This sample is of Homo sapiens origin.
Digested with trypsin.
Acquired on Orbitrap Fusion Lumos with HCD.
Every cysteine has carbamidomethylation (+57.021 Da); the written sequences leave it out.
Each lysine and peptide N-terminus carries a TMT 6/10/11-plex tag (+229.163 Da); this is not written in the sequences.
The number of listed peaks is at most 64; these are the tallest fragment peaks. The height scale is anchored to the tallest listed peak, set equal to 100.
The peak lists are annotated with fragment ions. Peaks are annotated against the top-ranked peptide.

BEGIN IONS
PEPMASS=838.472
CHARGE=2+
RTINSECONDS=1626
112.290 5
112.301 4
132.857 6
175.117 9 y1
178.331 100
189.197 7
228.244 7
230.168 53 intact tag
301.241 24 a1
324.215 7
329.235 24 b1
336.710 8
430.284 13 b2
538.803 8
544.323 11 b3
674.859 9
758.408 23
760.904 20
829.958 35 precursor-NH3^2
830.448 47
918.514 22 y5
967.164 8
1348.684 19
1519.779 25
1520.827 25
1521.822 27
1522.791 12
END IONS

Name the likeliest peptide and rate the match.
VTNVDEEKQR
Conf.: secure